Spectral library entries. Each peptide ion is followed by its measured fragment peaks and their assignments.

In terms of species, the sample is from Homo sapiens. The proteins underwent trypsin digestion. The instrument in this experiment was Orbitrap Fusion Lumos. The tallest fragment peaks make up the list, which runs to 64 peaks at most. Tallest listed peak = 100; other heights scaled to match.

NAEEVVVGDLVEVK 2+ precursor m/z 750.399
```
(129.102 11) = y1-H2O
(136.075 12)
(141.066 21)
(147.113 16) = y1
(158.092 62) = a2
(169.060 18) = b2-NH3
(175.118 13)
(178.194 44)
(183.148 18)
(185.164 76) = LV-CO internal
(186.087 71) = b2
(200.139 17)
(201.087 20) = AE internal
(204.134 17)
(211.141 12)
(213.159 79) = LV internal
(228.135 12)
(229.117 20) = EV internal
(241.084 15) = EE-H2O internal
(246.180 21) = y2
(259.092 37) = EE internal
(284.198 15)
(287.136 14) = a3
(298.103 24) = b3-NH3
(315.130 73) = b3
(330.129 27) = AEE internal
(357.212 38) = y3-H2O
(358.163 14) = EEV internal
(364.114 13)
(375.224 20) = y3
(385.206 15) = VGDL internal
(389.214 25)
(416.177 13) = a4
(427.143 26) = b4-NH3
(444.172 75) = b4
(474.293 15) = y4
(484.279 25)
(514.252 18)
(515.248 18) = a5
(525.238 14)
(526.219 20) = b5-NH3
(543.243 42) = b5
(573.338 16)
(587.378 37) = y5
(613.319 32)
(702.390 31)
(712.387 37)
(759.423 94) = y7
(811.441 16)
(833.417 25)
(858.493 100) = y8
(957.558 96) = y9
(1043.552 75)
(1056.627 60) = y10
(1130.576 18)
(1185.669 32) = y11
(1217.615 26)
(1288.661 37)
(1289.642 26)
```
Confidence: confident